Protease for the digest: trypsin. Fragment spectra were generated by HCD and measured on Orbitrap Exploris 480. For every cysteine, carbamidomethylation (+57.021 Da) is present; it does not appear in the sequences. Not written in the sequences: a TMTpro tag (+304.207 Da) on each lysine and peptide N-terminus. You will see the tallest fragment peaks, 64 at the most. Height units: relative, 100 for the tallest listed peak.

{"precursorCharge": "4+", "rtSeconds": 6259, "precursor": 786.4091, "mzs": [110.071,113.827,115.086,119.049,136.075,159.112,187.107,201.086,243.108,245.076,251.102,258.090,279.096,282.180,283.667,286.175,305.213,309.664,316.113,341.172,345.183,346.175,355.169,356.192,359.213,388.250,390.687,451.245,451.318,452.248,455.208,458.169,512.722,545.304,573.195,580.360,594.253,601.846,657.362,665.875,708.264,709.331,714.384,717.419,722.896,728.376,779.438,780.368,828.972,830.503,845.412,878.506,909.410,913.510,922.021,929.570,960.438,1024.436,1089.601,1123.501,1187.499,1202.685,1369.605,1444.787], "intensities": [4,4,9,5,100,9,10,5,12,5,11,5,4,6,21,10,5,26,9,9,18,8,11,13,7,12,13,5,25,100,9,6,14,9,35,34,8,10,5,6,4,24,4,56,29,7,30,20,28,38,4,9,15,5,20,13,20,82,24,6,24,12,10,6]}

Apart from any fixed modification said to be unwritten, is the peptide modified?
Modified: yes (oxidation on M1).

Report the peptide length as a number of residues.
The peptide is 21 residues long.

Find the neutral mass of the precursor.
3141.607 Da, the result of (m/z minus 1.00728) times 4.

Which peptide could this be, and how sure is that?
  M(ox)PCAEDYLSVVLNQLCVLHEK (confidence 0.99)

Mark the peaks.
136.08 = Y immonium; 452.25 = b1+; 1024.44 = b6+; 717.42 = y3+; 830.50 = y4+; 573.20 = internal-PCAED; 580.36 = y2+; 779.44 = y10++; 722.90 = y9++; 828.97 = y11++; 451.32 = y1+; 1089.60 = y6+; 709.33 = b3+; 1187.50 = b7+; 780.37 = b4+; 922.02 = y13++; 960.44 = b6-CH4SO+; 909.41 = b5+; 929.57 = y5+; 356.19 = internal-LNQ; 243.11 = internal-NQ; 1202.69 = y7+; 251.10 = internal-DY-CO; 1369.61 = b9-H2O+; 601.85 = y7++; 187.11 = internal-SV; 286.18 = internal-SVV; 159.11 = internal-SV-CO; 316.11 = internal-AED; 545.30 = y6++; 878.51 = y12++; 359.21 = y3++; 1444.79 = y9+; 665.88 = y8++; 1123.50 = b7-CH4SO+; 458.17 = internal-PCAE; 305.21 = tag ion; 258.09 = internal-PC; 657.36 = y8-NH3++; 201.09 = internal-AE; 913.51 = y13-NH3++; 245.08 = internal-ED; 279.10 = internal-DY; 845.41 = b5-CH4SO+; 714.38 = y9-NH3++; 110.07 = H immonium

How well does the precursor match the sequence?
A theoretical m/z of 786.4112 puts the error at -2.7 ppm.

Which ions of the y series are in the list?
y1, y2, y3, y4, y5, y6, y7, y8, y9, y10, y11, y12 and y13.

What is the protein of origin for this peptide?
Albumin (ALB, P02768), residues 470 to 490.